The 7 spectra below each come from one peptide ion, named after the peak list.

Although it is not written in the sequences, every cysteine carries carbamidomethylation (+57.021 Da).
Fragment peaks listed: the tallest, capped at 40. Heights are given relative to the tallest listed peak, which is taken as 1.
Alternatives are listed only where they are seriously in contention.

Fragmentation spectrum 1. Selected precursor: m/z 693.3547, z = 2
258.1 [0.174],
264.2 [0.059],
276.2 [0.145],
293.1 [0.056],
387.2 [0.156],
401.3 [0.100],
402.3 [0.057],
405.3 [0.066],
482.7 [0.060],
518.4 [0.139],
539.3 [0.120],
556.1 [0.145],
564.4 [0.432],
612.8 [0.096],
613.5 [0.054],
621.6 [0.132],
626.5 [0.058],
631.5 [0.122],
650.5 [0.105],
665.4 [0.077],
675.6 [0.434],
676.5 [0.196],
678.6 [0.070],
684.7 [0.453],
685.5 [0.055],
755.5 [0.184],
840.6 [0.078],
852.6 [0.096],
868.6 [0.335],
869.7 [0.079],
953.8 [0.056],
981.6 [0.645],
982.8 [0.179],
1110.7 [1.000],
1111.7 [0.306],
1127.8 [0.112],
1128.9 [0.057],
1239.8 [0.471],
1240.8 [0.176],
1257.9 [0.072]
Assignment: SGNPNRELLEEK (confidence 99%)
Formula: C57H96N18O22; Matched intensity: 71%; Bonds covered: 8 of 11; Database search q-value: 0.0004; Species: Staphylococcus aureus; Measured neutral mass: 1384.695 Da
Fragment annotation: 276.2 [y2] | 405.3 [y3] | 518.4 [y4] | 564.4 [y9^2] | 613.5 [y5-H2O] | 621.6 [y10^2] | 626.5 [b6] | 631.5 [y5] | 684.7 [precursor-H2O^2] | 755.5 [b7] | 840.6 [a8] | 868.6 [b8] | 869.7 [b8 isotope] | 953.8 [a9] | 981.6 [b9] | 982.8 [b9 isotope] | 1110.7 [b10] | 1111.7 [b10 isotope] | 1127.8 [y9] | 1128.9 [y9 isotope] | 1239.8 [b11] | 1240.8 [b11 isotope]

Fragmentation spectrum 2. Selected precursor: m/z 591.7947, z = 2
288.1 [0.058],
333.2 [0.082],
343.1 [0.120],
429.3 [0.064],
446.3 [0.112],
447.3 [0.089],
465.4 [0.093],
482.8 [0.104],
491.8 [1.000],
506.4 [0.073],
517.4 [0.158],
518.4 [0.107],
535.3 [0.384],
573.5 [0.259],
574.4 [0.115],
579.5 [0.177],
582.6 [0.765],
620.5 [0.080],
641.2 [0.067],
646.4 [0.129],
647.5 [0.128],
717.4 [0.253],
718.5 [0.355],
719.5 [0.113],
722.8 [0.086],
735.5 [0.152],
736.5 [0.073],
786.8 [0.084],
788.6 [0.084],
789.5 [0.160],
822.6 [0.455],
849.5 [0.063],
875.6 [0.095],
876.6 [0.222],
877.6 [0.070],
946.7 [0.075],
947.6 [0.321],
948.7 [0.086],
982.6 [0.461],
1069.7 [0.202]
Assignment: ISCSDNFIVK (confidence 99%)
Formula: C51H83N13O17S; Matched intensity: 60%; Bonds covered: 6 of 9; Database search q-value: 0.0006; Species: Staphylococcus aureus; Measured neutral mass: 1181.575 Da
Fragment annotation: 333.2 [a3] | 343.1 [b3-H2O] | 491.8 [y8^2] | 506.4 [y4] | 535.3 [y9^2] | 582.6 [precursor-H2O^2] | 620.5 [y5] | 717.4 [y6-H2O] | 718.5 [y6-NH3] | 719.5 [y6-NH3 isotope] | 735.5 [y6] | 736.5 [y6 isotope] | 822.6 [y7] | 982.6 [y8] | 1069.7 [y9]

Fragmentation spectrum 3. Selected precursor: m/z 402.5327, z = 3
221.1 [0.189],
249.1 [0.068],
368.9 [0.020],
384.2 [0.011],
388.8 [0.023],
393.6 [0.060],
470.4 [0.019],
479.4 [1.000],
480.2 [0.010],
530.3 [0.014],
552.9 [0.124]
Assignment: TFYEQFKDK (confidence 90%)
Formula: C57H80N12O17; Matched intensity: 91%; Bonds covered: 2 of 8; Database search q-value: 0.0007; Species: Staphylococcus aureus; Measured neutral mass: 1204.576 Da
Fragment annotation: 221.1 [a2] | 249.1 [b2] | 388.8 [y6-H2O^2] | 479.4 [y7^2] | 552.9 [y8^2]

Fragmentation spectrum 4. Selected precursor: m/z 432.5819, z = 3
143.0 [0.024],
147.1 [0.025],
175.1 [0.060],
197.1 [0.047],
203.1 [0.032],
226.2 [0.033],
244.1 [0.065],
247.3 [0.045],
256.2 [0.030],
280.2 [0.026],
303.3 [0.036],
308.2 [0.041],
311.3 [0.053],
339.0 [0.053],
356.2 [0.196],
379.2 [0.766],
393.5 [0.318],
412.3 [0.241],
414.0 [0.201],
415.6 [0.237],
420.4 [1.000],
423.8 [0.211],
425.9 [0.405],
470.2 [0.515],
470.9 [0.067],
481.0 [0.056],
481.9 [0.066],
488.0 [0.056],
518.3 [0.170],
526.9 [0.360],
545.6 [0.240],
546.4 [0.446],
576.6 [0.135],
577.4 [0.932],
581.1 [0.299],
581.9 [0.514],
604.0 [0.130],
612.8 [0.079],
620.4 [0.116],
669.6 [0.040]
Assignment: AATIIDAEHVKK (confidence 99%)
Formula: C57H98N16O18; Matched intensity: 37%; Bonds covered: 6 of 11; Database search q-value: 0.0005; Species: Staphylococcus aureus; Measured neutral mass: 1294.724 Da
Fragment annotation: 143.0 [b2] | 147.1 [y1] | 226.2 [b3-H2O] | 244.1 [b3] | 256.2 [y4^2] | 356.2 [y6^2 or y3-H2O] | 393.5 [b8^2] | 414.0 [y7^2] | 470.2 [b5 or y8^2] | 518.3 [y9-NH3^2 or y9-H2O^2] | 526.9 [y9^2] | 577.4 [y10^2] | 604.0 [y11-H2O^2] | 612.8 [y11^2]

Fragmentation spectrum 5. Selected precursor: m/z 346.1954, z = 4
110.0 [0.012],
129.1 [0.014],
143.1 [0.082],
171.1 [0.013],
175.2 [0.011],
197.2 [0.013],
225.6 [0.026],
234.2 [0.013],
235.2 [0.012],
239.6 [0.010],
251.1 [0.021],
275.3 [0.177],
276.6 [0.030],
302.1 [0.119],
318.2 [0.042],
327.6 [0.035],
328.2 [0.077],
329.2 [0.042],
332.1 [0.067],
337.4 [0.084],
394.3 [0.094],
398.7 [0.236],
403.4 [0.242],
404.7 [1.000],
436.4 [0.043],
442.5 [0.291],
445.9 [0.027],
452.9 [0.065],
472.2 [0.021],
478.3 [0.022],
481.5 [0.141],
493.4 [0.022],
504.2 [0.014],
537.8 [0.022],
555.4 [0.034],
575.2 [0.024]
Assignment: GIHIGVLHGTYSK (confidence 99%)
Formula: C63H100N18O17; Matched intensity: 70%; Bonds covered: 8 of 12; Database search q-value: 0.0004; Species: Staphylococcus aureus; Measured neutral mass: 1380.752 Da
Fragment annotation: 143.1 [a2] | 394.3 [y7-H2O^2] | 398.7 [y11-H2O^3] | 403.4 [y7^2] | 404.7 [y11^3] | 442.5 [y12^3] | 452.9 [y8^2] | 478.3 [b5] | 481.5 [y9^2] | 493.4 [b10^2] | 537.8 [y10^2] | 555.4 [y5]

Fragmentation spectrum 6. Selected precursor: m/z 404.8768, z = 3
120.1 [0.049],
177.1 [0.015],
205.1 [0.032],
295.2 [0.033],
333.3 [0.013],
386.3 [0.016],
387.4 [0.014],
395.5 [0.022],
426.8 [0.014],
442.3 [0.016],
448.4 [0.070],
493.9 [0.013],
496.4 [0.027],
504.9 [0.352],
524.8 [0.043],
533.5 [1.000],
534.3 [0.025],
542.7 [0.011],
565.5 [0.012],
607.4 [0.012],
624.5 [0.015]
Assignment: FGIRDQYWK (confidence 99%)
Formula: C58H81N15O14; Matched intensity: 84%; Bonds covered: 5 of 8; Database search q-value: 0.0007; Species: Staphylococcus aureus; Measured neutral mass: 1211.609 Da
Fragment annotation: 205.1 [b2] | 295.2 [b5^2] | 448.4 [y6^2] | 496.4 [y3] | 504.9 [y7^2] | 533.5 [y8^2]

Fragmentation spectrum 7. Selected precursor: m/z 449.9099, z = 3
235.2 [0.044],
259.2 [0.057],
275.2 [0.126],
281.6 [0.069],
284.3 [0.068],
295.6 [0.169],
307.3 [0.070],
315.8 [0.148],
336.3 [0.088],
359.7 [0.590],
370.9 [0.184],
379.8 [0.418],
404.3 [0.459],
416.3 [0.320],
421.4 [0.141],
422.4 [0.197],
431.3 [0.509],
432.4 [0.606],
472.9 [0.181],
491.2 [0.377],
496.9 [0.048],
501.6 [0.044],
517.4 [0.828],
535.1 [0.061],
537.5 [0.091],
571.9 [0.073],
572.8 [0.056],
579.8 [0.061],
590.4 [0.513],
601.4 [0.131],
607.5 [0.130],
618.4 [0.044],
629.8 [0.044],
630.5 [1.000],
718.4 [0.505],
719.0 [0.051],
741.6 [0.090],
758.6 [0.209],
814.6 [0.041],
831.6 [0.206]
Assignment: VEDFVQLLEGAK (confidence 99%)
Formula: C61H98N14O20; Matched intensity: 70%; Bonds covered: 7 of 11; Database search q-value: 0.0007; Species: Staphylococcus aureus; Measured neutral mass: 1346.708 Da
Fragment annotation: 259.2 [y5^2] | 275.2 [y3] | 315.8 [y6^2] | 359.7 [b6^2] | 370.9 [y7-H2O^2] | 379.8 [y7^2] | 404.3 [y4] | 416.3 [b7^2] | 472.9 [b8^2] | 491.2 [b4] | 517.4 [y5] | 537.5 [b9^2] | 590.4 [b5] | 601.4 [b11^2] | 630.5 [y6] | 718.4 [b6] | 758.6 [y7] | 831.6 [b7]

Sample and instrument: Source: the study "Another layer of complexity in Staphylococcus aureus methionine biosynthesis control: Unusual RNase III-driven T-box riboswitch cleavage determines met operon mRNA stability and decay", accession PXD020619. This one is from Staphylococcus aureus subsp. aureus str. Newman. Proteins were cut into peptides with trypsin. MS2 resolution: low (0.5 m/z tolerance).